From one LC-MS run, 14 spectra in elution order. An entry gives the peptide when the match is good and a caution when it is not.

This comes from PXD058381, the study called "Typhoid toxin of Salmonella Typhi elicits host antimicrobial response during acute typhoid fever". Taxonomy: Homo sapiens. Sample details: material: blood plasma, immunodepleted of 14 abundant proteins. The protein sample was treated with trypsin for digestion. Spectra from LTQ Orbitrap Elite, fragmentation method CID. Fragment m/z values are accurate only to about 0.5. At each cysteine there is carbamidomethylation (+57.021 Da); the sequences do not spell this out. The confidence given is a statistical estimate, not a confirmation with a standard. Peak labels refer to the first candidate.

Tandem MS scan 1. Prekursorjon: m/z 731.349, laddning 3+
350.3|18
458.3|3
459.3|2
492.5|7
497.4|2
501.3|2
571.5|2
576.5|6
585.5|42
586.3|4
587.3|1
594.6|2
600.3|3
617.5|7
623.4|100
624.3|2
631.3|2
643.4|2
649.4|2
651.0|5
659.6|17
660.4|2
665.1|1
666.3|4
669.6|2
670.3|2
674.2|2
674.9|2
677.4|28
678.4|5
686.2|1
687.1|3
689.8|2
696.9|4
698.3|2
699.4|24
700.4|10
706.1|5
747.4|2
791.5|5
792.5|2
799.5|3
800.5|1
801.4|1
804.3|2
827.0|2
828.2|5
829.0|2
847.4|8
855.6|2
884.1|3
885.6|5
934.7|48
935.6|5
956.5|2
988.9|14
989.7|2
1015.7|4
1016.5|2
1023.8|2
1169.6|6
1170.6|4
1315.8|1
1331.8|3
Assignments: no ion series assigned
Leading candidate: none found

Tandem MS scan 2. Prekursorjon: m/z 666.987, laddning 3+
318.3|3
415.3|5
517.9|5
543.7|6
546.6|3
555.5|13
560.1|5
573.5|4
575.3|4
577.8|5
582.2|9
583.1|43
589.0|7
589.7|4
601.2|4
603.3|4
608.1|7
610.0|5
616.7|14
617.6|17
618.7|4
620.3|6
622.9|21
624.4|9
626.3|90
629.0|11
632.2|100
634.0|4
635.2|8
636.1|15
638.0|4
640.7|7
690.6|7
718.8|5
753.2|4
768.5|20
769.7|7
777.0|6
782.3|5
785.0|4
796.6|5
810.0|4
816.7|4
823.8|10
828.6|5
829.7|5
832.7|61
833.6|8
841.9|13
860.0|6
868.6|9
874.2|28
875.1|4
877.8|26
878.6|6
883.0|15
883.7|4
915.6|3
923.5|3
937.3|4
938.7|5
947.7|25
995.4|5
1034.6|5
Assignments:
* 620.3 = y6
* 583.1 = y11²⁺
* 841.9 = y15²⁺
* 877.8 = y16²⁺ +A
* 629.0 = y17³⁺ +M
* 1034.6 = b9
* 517.9 = b9²⁺
* 718.8 = b13²⁺
* 768.5 = b14²⁺ +V
* 832.7 = b15²⁺ +Q
* 555.5 = b15³⁺
* 883.0 = b16²⁺ +T
* 947.7 = b17²⁺ +E
* 632.2 = b17³⁺
* 868.6 = y16-H2O²⁺
* 874.2 = b16-H2O²⁺
* 823.8 = b15-H2O²⁺ or b15-NH3²⁺
Leading candidate: NMATRPYSIHAHGVQTES (secure)
PTMs: none; Specificity: one end was not made by the enzyme; Order not shown by the fragments: T4-Y7, S8-I9, H10-H12

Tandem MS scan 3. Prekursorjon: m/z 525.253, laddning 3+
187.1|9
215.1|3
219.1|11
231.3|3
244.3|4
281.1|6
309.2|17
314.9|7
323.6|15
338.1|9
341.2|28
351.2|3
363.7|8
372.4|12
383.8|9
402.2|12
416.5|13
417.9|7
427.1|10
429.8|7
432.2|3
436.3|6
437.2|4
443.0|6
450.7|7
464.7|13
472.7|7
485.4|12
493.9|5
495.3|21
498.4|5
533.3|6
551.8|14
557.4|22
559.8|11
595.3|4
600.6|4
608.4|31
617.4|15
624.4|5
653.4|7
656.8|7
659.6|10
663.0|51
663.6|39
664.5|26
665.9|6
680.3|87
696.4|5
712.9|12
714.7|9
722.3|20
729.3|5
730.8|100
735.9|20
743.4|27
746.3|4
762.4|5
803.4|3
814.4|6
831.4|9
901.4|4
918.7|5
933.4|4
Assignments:
* 244.3 = y2 +PK
* 341.2 = y3 +P
* 557.4 = y5 +SE
* 743.4 = y6 +W
* 372.4 = y6²⁺
* 436.3 = y7²⁺ +Q
* 464.7 = y8²⁺ +G
* 600.6 = y10²⁺ +RN[Deamidated]
* 680.3 = y11²⁺ +C
* 730.8 = y12²⁺ +T
* 215.1 = b2 +IT
* 323.6 = b5²⁺ +CRN[Deamidated]
* 831.4 = b7 +GQ
* 416.5 = b7²⁺
* 617.4 = b10²⁺ +WSE
* 665.9 = b11²⁺ +P
* 714.7 = b12²⁺ +P
* 608.4 = b10-H2O²⁺
* 187.1 = a2
Leading candidate: ITCRN[Deamidated]GQWSEPPK (secure)
PTMs: deamidation on N5; Order not shown by the fragments: R4-N5, S9-E10

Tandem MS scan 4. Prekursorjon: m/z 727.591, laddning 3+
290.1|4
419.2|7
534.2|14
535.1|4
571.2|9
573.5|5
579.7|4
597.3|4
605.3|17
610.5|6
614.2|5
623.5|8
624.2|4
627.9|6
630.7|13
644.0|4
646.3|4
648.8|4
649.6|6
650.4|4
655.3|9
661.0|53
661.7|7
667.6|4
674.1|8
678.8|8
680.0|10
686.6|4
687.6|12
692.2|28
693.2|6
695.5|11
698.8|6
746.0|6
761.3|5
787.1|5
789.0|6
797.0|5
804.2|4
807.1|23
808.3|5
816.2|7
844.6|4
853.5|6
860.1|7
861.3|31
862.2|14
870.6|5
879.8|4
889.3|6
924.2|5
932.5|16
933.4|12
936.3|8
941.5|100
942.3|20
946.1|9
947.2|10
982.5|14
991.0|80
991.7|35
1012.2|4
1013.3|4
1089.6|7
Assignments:
* 290.1 = y2 +DR
* 419.2 = y3 +E
* 534.2 = y4 +D
* 605.3 = y5 +A
* 692.2 = y6 +S
* 807.1 = y7 +D
* 936.3 = y8 +E
* 804.2 = y14²⁺
* 861.3 = y15²⁺ +N
* 941.5 = y16²⁺ +C
* 991.0 = y17²⁺ +V
* 687.6 = b12²⁺
* 946.1 = b17²⁺
* 674.1 = y6-H2O
* 678.8 = b12-H2O²⁺
* 535.1 = y4 M+1
* 693.2 = y6 M+1
* 808.3 = y7 M+1
Leading candidate: SLVCNGDSDCDEDSADEDR with a sodium ion in place of a proton (+21.982 Da) (unlocalised) (probable)

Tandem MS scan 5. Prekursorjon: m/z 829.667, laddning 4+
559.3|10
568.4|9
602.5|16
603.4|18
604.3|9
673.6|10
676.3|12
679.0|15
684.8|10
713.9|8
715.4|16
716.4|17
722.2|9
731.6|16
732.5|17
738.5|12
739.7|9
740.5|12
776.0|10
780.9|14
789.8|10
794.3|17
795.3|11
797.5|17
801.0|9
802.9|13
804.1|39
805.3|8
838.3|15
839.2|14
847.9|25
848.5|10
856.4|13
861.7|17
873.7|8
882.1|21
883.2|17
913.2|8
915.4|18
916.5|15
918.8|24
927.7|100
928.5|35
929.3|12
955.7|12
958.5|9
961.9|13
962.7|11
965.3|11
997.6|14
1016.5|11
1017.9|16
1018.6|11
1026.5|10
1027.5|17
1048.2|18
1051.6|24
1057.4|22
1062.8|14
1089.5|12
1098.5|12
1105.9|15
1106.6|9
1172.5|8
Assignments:
* 602.5 = y5
* 715.4 = y6 +L
* 915.4 = y8 +SL
* 1016.5 = y9 +T
* 804.1 = b14²⁺
* 1106.6 = b19²⁺
* 927.7 = b16²⁺ or y24³⁺
Leading candidate: KGHVLFRPTVSQQQSCPTCSTSLLNGHFK isolated at M+1 (uncertain); alternatively KGHVLFRPTVSQQQSCPTCSTSLLN[Deamidated]GHFK (outside chance)

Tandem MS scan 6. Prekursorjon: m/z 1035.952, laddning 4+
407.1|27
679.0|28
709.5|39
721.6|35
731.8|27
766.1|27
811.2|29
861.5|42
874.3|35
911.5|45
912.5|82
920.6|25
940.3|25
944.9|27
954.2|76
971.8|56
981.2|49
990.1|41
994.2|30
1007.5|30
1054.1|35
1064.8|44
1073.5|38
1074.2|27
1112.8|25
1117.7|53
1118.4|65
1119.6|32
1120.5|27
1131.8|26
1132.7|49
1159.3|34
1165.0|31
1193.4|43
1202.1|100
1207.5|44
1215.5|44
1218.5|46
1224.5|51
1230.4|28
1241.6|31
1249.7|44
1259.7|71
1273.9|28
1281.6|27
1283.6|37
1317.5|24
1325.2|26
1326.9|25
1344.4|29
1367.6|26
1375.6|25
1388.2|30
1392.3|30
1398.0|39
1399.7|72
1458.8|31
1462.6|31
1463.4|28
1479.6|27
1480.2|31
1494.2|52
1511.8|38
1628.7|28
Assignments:
* 861.5 = y8
* 954.2 = y18²⁺
* 679.0 = y19³⁺ +K
* 1224.5 = y23²⁺
* 1259.7 = y24²⁺ +A
* 1118.4 = y31³⁺
* 1207.5 = y33³⁺ +HM
* 1218.5 = b10
* 1462.6 = b12 +MI
* 731.8 = b12²⁺
* 1117.7 = b19²⁺
* 1202.1 = b33³⁺
* 944.9 = y18-H2O²⁺
Leading candidate: QLYDHMIDDSMICAGNLQKPGQDTCQGDSGGPLTCEK isolated at M+1 (uncertain); alternatively QLYDHMIDDSMICAGN[Deamidated]LQKPGQDTCQGDSGGPLTCEK (outside chance)
Either deamidation, or the instrument picked a heavier isotope.

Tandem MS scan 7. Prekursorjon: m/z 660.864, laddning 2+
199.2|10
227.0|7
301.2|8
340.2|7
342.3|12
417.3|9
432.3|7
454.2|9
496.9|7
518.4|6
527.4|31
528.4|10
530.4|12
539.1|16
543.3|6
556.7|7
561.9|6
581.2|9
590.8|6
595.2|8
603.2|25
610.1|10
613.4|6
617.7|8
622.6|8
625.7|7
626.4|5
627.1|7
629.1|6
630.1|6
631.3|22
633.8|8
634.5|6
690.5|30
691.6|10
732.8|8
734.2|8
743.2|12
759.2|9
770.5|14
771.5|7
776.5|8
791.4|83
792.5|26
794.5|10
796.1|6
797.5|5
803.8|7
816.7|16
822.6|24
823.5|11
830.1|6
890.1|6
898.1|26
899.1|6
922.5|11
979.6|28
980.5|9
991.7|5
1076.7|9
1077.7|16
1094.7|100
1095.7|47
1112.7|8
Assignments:
* 527.4 = y5
* 690.5 = y6 +Y
* 791.4 = y7 +T
* 922.5 = y8 +M
* 979.6 = y9 +G
* 1094.7 = y10 +D
* 342.3 = b3 +IID
* 530.4 = b5 +GM
* 631.3 = b6 +T
* 794.5 = b7 +Y
* 1076.7 = y10-H2O
* 1077.7 = y10-NH3
* 613.4 = b6-H2O
* 776.5 = b7-H2O
* 199.2 = a2
* 528.4 = y5 M+1
* 691.6 = y6 M+1
* 792.5 = y7 M+1
* 980.5 = y9 M+1
* 1095.7 = y10 M+1
Leading candidate: IIDGMTYPGIIK (secure)
PTMs: none; Specificity: one end was not made by the enzyme; Order not shown by the fragments: P8-K12

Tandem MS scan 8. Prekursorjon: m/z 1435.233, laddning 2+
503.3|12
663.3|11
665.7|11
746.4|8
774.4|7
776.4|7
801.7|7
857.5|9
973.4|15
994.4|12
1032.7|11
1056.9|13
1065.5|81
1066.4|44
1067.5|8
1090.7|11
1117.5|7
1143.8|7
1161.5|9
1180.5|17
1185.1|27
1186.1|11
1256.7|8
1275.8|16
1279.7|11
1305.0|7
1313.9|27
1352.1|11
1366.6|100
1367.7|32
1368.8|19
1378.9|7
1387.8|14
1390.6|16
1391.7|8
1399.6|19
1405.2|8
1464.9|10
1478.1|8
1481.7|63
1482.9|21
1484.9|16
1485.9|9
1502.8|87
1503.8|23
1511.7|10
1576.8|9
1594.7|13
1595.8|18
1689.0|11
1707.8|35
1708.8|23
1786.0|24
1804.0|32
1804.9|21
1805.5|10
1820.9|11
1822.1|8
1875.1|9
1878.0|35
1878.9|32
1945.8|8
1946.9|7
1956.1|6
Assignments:
* 503.3 = y5
* 663.3 = y6 +C
* 776.4 = y7 +I
* 994.4 = y9 +AF
* 1065.5 = y10 +A
* 1180.5 = y11 +D
* 1279.7 = y12 +V
* 1366.6 = y13 +S
* 1481.7 = y14 +D
* 1594.7 = y15 +L
* 1707.8 = y16 +I
* 1820.9 = y17 +I
* 1878.0 = y18 +G
* 1056.9 = y20²⁺ +PH
* 1185.1 = y23²⁺ +VGT
* 1313.9 = y25²⁺ +KE
* 1161.5 = b11
* 1387.8 = b13 +IL
* 1502.8 = b14 +D
* 1689.0 = b16 +SV
* 1804.0 = b17 +D
* 1875.1 = b18 +A
* 1576.8 = y15-H2O
* 973.4 = b9-H2O
* 1256.7 = b12-H2O
* 1484.9 = b14-H2O
* 1786.0 = b17-H2O
* 1066.4 = y10 M+1
* 1367.7 = y13 M+1
* 1485.9 = b14-H2O M+1
* 1503.8 = b14 M+1
* 1708.8 = y16 M+1
* 1804.9 = b17 M+1
* 1878.9 = y18 M+1
Leading candidate: LEKEVGTPHGIILDSVDAAFICPGSSR isolated at M+1 (secure)
PTMs: only the fixed ones; Order not shown by the fragments: L1-E2, K3-E4, V5-T7, P8-H9, A19-F20, P23-R27

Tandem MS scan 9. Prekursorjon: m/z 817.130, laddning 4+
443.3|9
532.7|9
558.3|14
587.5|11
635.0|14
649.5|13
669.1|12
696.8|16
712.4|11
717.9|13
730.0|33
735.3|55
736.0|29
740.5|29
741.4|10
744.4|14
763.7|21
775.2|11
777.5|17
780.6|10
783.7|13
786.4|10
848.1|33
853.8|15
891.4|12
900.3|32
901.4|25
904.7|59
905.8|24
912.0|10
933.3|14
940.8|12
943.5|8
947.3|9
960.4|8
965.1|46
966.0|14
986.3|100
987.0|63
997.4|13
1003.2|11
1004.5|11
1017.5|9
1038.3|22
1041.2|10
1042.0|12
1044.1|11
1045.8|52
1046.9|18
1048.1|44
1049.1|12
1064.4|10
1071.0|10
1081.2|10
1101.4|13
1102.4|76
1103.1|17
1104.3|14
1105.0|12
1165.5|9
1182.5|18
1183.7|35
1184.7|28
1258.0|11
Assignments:
* 740.5 = y6
* 900.3 = y7 +C
* 848.1 = y14²⁺
* 904.7 = y15²⁺ +L
* 986.3 = y16²⁺ +Y
* 1071.0 = y18²⁺ +GL
* 1182.5 = b13
* 730.0 = b15²⁺ +LY
* 1045.8 = b21²⁺
* 1102.4 = b22²⁺ +L
* 1183.7 = b23²⁺ +Y
* 1165.5 = b13-NH3
* 786.4 = b16²⁺ or b8-NH3
* 741.4 = y6 M+1
Leading candidate: SLGPNSCSAN[Ammonia-loss]GPGLYLIHGPNLYCYSDVEK (outside chance); alternatively SLGPN[Ammonia-loss]SCSANGPGLYLIHGPNLYCYSDVEK (outside chance)
Same sequence; the site is what is uncertain.

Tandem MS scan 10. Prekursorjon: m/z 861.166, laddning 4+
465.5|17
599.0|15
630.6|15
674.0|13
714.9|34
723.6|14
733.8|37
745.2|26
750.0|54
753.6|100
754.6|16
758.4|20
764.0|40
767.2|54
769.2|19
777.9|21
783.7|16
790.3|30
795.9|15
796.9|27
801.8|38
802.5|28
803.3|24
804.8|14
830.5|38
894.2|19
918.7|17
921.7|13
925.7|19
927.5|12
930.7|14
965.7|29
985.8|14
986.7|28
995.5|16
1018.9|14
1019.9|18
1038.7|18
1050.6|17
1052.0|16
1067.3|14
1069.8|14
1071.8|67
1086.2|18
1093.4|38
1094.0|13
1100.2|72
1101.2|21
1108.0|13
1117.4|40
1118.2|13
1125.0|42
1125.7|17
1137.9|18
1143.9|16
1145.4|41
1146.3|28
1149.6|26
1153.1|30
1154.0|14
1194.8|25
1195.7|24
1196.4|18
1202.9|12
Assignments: no ion series assigned
Leading candidate: no reliable match

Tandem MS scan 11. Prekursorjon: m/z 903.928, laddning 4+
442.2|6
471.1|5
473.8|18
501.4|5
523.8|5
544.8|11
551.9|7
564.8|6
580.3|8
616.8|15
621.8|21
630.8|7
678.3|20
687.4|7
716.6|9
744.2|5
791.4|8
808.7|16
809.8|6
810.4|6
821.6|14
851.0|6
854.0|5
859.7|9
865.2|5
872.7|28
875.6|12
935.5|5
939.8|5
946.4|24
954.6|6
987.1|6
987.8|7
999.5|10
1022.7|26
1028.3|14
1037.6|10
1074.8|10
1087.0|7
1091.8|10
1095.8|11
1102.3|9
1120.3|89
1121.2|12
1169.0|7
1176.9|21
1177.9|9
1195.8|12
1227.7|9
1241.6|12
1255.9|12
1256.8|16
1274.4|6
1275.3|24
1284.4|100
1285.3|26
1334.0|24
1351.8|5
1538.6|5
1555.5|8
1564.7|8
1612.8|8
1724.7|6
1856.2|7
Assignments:
* 544.8 = y11²⁺
* 1274.4 = y12 +W
* 808.7 = y15²⁺ +EVL
* 872.7 = y16²⁺ +Q[Deamidated]
* 954.6 = y17²⁺ +Y
* 1028.3 = y18²⁺ +F
* 1091.8 = y19²⁺ +Q
* 1120.3 = y20²⁺ +G
* 1176.9 = y21²⁺ +L
* 1227.7 = y22²⁺ +T
* 1255.9 = y23²⁺ +G
* 1284.4 = y24²⁺ +G
* 1334.0 = y25²⁺ +V
* 946.4 = b8
* 473.8 = b8²⁺
* 1102.3 = b10 +VG
* 551.9 = b10²⁺
* 580.3 = b11²⁺ +G
* 1037.6 = b29³⁺
* 471.1 = b4-NH3
* 791.4 = b7-H2O
* 999.5 = b18²⁺ or b28³⁺
Leading candidate: DTDRFSSHVGGTLGQFYQ[Deamidated]EVLWGSPAASDDGRR (uncertain); alternatively DTDRFSSHVGGTLGQ[Deamidated]FYQEVLWGSPAASDDGRR (outside chance)
Same sequence; the site is what is uncertain.

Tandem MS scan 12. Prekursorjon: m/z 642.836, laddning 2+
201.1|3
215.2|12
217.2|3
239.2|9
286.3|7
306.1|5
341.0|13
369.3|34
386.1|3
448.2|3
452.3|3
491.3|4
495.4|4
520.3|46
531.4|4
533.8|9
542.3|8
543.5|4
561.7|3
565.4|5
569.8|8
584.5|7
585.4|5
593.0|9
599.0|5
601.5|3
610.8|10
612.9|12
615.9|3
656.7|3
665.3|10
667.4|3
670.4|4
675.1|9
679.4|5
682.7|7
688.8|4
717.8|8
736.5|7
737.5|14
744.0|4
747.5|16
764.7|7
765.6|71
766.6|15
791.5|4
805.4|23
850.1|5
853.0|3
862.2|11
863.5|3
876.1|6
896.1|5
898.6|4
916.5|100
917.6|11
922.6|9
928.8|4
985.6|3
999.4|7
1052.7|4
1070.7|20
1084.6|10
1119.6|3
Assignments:
* 215.2 = y2 +PV
* 286.3 = y3 +A
* 520.3 = y5 +SM[Oxidation]
* 916.5 = y8 +PWL
* 1084.6 = y10 +PA
* 201.1 = b2 +SL
* 369.3 = b4 +PA
* 765.6 = b7 +PWL
* 999.4 = b9 +SM[Oxidation]
* 1070.7 = b10 +A
* 898.6 = y8-H2O
* 747.5 = b7-H2O
* 1052.7 = b10-H2O
* 766.6 = b7 M+1
* 917.6 = y8 M+1
Leading candidate: SLPAPWLSM[Oxidation]APV (favoured)

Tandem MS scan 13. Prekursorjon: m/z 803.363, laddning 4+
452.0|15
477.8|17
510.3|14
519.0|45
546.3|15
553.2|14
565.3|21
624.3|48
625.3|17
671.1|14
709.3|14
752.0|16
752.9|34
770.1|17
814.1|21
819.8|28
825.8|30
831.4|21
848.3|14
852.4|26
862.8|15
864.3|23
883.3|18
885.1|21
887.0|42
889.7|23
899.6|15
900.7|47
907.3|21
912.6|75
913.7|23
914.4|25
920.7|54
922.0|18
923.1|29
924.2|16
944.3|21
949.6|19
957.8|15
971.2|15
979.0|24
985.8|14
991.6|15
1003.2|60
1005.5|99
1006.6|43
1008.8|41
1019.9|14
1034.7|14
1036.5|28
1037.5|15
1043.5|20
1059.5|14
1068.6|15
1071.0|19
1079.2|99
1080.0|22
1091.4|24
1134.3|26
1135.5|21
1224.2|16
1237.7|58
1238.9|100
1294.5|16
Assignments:
* 452.0 = y4
* 553.2 = y5 +T
* 624.3 = y6 +A
* 852.4 = y8 +DL
* 923.1 = y15²⁺
* 1134.3 = y18²⁺ +FFQ
* 1008.8 = y25³⁺
* 831.4 = b8
* 944.3 = b9 +L
* 1091.4 = b10 +F
* 770.1 = b14²⁺
* 912.6 = b16²⁺ +RE
* 1005.5 = b17²⁺ +W
* 1079.2 = b18²⁺ +F
* 1237.7 = b20²⁺ +W[Oxidation]D
* 1294.5 = b21²⁺ +L
* 1036.5 = y9-H2O
* 546.3 = b5 or b10²⁺
* 625.3 = y6 M+1
* 1037.5 = y9-H2O M+1
Leading candidate: GECQAEGVLFFQGDREWFW[Oxidation]DLATGTM[Oxidation]K (probable)
PTMs: oxidation on W19 and oxidation on M26; Order not shown by the fragments: G1-E2, C3-V8, F11-Q12, G13-D14, R15-E16, G24-K27

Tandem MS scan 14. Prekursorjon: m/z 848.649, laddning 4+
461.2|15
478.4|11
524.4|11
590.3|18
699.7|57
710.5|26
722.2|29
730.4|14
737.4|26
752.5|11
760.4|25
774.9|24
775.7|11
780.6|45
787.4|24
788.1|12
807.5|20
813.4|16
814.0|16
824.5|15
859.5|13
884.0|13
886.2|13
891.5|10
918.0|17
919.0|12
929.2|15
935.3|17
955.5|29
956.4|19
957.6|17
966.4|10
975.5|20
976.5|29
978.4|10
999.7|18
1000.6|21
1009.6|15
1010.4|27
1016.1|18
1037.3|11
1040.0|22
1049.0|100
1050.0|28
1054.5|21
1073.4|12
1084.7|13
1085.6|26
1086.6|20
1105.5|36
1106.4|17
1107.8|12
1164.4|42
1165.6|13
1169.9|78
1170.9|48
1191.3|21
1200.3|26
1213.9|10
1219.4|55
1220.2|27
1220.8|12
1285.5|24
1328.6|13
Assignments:
* 461.2 = y4
* 590.3 = y5 +E
* 824.5 = y7 +SM[Oxidation]
* 955.5 = y8 +M
* 478.4 = y8²⁺
* 1085.6 = y18²⁺
* 918.0 = b16²⁺
* 1049.0 = b18²⁺ +NF
* 699.7 = b18³⁺
* 1105.5 = b19²⁺ +L
* 1169.9 = b20²⁺ +E
* 1219.4 = b21²⁺ +V
* 1000.6 = b9-H2O
* 956.4 = y8 M+1
Leading candidate: GRFPLYNLGFGHNVDFNFLEVMSM[Oxidation]ENN[Deamidated]GR (favoured); alternatively GRFPLYNLGFGHNVDFNFLEVMSM[Oxidation]EN[Deamidated]NGR (outside chance); alternatively GRFPLYNLGFGHNVDFNFLEVM[Oxidation]SMENN[Deamidated]GR (outside chance)
Same sequence; the site is what is uncertain.